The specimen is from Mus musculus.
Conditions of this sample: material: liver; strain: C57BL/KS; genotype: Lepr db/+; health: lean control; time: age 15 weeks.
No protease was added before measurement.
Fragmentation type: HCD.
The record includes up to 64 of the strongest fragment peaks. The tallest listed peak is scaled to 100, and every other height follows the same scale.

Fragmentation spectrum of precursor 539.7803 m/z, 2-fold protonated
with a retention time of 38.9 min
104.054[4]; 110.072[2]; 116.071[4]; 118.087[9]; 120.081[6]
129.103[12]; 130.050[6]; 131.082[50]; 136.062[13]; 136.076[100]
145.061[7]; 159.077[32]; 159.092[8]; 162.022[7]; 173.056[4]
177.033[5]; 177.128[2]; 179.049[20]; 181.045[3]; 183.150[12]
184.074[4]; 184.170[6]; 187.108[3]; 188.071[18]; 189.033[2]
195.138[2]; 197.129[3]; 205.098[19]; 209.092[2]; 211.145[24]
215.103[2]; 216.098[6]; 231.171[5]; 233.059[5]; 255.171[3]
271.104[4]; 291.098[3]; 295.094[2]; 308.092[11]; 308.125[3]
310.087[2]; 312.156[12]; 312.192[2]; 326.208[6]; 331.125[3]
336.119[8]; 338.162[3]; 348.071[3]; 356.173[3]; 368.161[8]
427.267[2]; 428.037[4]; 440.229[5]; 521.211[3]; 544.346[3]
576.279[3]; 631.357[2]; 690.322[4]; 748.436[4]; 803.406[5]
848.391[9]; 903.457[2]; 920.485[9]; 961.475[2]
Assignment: SAGDGFKANLV
Est. probability: 0.99
Modifications: none | Chemical formula: C47H75N13O16 | Theoretical neutral mass: 1077.5455 Da | Precursor error: +0.5 ppm | Backbone bonds with an ion: 6 of 10 | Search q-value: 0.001 | Order taken from the database: S1-A2, G5-F6, K7-N9
Peak annotations:
- 118.087: y1
- 120.081: Imm-F
- 131.082: a2
- 159.077: b2
- 216.098: b3
- 231.171: y2
- 331.125: b4
- 427.267: int. KANL
- 544.346: y5
- 748.436: y7
- 848.391: b9
- 903.457: y9-NH3
- 920.485: y9
- 961.475: b10